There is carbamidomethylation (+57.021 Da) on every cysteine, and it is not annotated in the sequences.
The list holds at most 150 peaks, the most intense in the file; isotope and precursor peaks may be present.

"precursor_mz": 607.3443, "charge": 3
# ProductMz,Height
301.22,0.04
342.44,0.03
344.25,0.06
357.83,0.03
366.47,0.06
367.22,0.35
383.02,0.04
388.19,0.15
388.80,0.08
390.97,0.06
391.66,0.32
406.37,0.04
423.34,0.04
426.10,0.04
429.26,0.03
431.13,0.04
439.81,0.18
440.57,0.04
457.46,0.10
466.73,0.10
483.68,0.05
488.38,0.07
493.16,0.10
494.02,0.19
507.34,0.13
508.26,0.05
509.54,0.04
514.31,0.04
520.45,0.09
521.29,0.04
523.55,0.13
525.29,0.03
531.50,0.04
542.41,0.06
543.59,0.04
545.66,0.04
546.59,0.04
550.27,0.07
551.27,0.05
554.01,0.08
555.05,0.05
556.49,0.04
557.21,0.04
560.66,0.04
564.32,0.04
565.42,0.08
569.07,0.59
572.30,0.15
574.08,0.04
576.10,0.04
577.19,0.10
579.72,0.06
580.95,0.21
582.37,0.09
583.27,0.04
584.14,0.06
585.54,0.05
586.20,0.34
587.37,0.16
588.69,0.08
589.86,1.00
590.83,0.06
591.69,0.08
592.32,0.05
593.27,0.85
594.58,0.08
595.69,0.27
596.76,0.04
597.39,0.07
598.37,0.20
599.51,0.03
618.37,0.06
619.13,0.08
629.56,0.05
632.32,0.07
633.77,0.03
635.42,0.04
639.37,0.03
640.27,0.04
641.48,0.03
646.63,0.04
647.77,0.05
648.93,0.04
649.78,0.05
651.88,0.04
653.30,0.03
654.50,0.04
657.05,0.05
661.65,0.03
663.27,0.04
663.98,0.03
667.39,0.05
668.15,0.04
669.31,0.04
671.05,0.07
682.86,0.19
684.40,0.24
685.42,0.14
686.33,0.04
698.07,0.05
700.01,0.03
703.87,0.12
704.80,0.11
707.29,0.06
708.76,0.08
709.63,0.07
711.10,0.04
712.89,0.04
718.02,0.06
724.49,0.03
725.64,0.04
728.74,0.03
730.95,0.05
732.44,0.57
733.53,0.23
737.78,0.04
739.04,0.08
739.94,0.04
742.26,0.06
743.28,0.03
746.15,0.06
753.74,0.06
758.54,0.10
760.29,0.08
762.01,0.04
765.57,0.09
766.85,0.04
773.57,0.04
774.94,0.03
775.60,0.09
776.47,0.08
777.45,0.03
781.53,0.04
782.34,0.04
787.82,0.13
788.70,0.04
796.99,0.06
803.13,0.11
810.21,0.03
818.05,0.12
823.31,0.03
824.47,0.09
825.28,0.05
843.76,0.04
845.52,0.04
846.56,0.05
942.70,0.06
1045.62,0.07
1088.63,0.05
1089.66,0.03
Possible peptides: unknown
Observed mass: 1819.011 Da

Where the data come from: In terms of species, the sample is from Mus musculus. The digest was prepared with trypsin. Acquired on LTQ Orbitrap Elite with CID. The fragment scans are low resolution (about ±0.5 m/z).